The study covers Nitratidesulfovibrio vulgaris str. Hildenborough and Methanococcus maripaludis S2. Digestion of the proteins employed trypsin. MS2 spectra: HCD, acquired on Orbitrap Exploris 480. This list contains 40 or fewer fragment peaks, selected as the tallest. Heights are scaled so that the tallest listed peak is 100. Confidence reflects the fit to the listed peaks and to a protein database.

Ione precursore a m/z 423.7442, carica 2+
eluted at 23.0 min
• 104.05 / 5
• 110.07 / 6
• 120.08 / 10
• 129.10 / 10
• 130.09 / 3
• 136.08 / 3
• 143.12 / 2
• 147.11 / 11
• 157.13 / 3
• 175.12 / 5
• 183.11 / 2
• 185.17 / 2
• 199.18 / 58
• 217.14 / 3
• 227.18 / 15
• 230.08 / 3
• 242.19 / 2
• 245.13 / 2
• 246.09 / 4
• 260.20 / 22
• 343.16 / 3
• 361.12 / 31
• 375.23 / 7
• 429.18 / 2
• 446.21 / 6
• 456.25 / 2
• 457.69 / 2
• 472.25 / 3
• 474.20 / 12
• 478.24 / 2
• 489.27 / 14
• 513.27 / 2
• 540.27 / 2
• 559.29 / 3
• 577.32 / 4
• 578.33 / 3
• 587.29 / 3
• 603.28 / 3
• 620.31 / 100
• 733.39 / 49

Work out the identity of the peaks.
620.31 (y5) | 199.18 (a2) | 733.39 (y6) | 361.12 (MND internal) | 260.20 (y2) | 227.18 (b2) | 489.27 (y4) | 474.20 (LMND internal) | 147.11 (y1) | 129.10 (y1-18) | 375.23 (y3) | 104.05 (immonium M) | 246.09 (MN internal) | 230.08 (ND internal) | 587.29 (b5) | 603.28 (y5-17) | 130.09 (y1-17) | 472.25 (y4-17) | 559.29 (a5) | 217.14 (LM-28 internal) | 242.19 (y2-18) | 245.13 (LM internal)

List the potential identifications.
LLMNDLK, 99%

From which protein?
Digeranylgeranylglycerophospholipid reductase (MMP0388, Q6M083, Methanococcus maripaludis), residues 333 to 339.

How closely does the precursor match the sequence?
We calculate m/z 423.7413, so the error is +6.8 ppm.

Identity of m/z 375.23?
mz=375.23; ion=y3; description=the last 3 residues (DLK), charge 1+